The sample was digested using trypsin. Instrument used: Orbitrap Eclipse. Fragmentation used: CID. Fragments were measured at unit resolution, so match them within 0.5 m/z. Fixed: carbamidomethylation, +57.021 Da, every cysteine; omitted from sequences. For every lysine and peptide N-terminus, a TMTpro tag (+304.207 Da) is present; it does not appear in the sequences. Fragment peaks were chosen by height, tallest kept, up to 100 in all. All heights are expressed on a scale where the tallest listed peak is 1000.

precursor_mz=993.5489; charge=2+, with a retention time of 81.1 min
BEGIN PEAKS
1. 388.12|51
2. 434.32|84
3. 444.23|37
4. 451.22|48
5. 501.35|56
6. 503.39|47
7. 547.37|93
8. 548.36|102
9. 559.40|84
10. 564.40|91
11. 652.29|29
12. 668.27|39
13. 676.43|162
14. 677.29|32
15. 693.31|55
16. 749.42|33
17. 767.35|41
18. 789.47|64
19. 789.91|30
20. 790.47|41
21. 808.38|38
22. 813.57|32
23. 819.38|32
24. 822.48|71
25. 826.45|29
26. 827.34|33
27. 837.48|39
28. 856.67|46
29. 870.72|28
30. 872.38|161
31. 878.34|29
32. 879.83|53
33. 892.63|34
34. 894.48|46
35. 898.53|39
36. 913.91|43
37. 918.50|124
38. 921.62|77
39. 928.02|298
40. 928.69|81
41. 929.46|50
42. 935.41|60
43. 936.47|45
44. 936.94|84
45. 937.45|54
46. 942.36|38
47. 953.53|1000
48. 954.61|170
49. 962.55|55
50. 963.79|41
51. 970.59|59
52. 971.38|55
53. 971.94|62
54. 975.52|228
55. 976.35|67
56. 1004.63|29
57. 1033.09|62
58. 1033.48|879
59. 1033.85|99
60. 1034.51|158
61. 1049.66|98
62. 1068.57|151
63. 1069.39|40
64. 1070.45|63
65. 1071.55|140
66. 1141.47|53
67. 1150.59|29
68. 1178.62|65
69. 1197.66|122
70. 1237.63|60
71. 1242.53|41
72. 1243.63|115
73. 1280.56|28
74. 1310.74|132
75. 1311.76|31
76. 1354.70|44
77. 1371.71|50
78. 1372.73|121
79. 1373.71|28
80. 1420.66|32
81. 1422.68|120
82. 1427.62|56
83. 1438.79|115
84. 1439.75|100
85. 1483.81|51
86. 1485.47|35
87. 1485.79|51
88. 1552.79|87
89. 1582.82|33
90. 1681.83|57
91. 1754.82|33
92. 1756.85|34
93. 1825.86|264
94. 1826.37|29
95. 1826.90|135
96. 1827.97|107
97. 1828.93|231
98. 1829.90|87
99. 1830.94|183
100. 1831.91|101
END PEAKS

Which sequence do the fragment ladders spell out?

The precursor ion (m/z 993.5489, charge 2+) has a neutral mass of 1985.083 Da.

Beginning at water plus a proton (19.018), read the y ions from the C-terminus:
y2 564.40: +545.38 = possibly K(+304.21) + L/I (order not shown)
y3 693.31: +128.91 = E
y5 953.53: +260.22 = possibly E + M, or F + L/I, or L/I + M(+15.99), or P + Y (order not shown)
y6 1068.57: +115.04 = D
y7 1197.66: +129.09 = E
y8 1310.74: +113.08 = L/I
y9 1439.75: +129.01 = E
y10 1552.79: +113.04 = L/I
From the final y ion to the full peptide (MH+): 433.30 = E with the terminal +304.21

b series from the N-terminal end, starting value H+ (1.007):
b1 434.32: +433.31 = E with the terminal +304.21
b2 547.37: +113.05 = L/I
b4 789.47: +242.10 = possibly E + L/I, or N + Q (order not shown)
b5 918.50: +129.03 = E
b6 1033.48: +114.98 = D
b(n) 1422.68: +389.20 = an unresolved gap
From the final b ion to the whole peptide (MH+ minus water): 545.40 = possibly K(+304.21) + L/I (order not shown)

These steps get as far as ELELED[260.22 Da]E[545.38 Da], leaving the gaps open. L = Leu or Ile.

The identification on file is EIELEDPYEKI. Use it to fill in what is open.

260.22 = PY (calculated 260.116)
545.38 = K[TMTpro]I (calculated 545.386)
The peptide's calculated mass is 1985.085 Da.

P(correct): 99%
Fragment assignments:
- b1, 434.32
- b2, 547.37
- y2, 564.40
- b3 or y3-17, 676.43
- y3, 693.31
- b4, 789.47
- b5, 918.50
- b10^2, 928.02
- y5, 953.53
- y5 13C, 954.61
- b6, 1033.48
- y6, 1068.57
- y6 13C, 1069.39
- y7, 1197.66
- y8, 1310.74
- y8 13C, 1311.76
- b9, 1422.68
- y9, 1439.75
- y10, 1552.79